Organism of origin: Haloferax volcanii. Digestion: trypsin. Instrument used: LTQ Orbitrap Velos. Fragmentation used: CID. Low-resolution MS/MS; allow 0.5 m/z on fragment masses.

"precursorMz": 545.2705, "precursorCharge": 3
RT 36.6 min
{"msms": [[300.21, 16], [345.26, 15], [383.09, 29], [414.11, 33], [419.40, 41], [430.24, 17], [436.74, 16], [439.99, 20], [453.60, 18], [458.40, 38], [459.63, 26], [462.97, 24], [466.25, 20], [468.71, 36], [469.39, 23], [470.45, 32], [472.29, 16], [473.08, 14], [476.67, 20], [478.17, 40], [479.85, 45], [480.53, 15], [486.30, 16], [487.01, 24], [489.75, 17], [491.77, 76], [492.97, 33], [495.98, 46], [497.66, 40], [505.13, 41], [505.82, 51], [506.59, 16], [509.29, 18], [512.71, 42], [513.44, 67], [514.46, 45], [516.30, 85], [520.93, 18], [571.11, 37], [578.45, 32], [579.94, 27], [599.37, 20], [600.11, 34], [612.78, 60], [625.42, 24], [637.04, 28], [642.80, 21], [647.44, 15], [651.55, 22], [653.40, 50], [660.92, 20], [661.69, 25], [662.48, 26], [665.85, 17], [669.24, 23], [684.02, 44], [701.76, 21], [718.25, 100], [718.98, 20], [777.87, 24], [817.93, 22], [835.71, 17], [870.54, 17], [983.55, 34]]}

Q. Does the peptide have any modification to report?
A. No.

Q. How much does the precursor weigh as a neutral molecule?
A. Take the m/z, subtract 1.00728, multiply what remains by 3, and you get 1632.790 Da.

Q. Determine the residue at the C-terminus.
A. K, lysine.

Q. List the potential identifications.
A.
  AQFEHADAITMSGKK	0.95

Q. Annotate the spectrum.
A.
mz,ion
718.25,y13(2+)
419.40,y4
983.55,b9
383.09,y7(2+)
579.94,y11(2+)
599.37,b11-18(2+)

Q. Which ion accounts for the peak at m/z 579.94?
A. At m/z 579.94: y11(2+), corresponding to the last 11 residues (HADAITMSGKK), charge 2+.